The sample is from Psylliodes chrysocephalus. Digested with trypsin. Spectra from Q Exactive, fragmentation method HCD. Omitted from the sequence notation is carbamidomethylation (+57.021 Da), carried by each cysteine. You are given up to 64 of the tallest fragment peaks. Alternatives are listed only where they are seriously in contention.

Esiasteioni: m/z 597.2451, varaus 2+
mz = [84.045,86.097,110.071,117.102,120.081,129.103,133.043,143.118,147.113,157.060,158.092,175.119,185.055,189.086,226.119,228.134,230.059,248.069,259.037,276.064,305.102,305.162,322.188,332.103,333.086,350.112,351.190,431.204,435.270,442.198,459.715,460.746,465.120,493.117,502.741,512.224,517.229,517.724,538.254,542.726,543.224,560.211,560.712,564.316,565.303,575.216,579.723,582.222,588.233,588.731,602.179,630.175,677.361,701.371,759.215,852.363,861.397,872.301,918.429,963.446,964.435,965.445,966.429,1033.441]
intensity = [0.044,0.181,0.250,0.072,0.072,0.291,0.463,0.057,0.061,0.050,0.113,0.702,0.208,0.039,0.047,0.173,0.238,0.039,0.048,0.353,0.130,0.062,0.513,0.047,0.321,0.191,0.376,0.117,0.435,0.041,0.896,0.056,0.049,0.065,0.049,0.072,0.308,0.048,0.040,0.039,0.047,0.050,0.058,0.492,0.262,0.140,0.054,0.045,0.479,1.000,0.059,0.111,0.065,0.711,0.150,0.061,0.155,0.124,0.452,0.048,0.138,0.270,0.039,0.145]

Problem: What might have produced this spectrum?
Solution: CDGCHEIFR (very strong, 99%)

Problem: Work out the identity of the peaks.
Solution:
84.045,immonium E-H2O
86.097,immonium L/I
110.071,immonium H
120.081,immonium F
133.043,a1
158.092,y1-NH3
175.119,y1
248.069,a2
276.064,b2
305.162,y2-NH3
322.188,y2
333.086,b3
351.190,y5^2
431.204,y6^2
435.270,y3
459.715,y7^2
465.120,a4
493.117,b4
517.229,y8^2
564.316,y4
588.233,precursor-H2O^2
588.731,precursor-NH3^2
602.179,a5
630.175,b5
701.371,y5
759.215,b6
861.397,y6
872.301,b7
918.429,y7
1033.441,y8

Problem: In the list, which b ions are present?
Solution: b2, b3, b4, b5, b6 and b7.

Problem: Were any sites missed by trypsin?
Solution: No, none.

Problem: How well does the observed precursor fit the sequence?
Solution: The theoretical value, m/z 597.2450, yields a relative error of +0.2 ppm.

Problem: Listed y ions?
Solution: y1, y2, y3, y4, y5, y6, y7 and y8.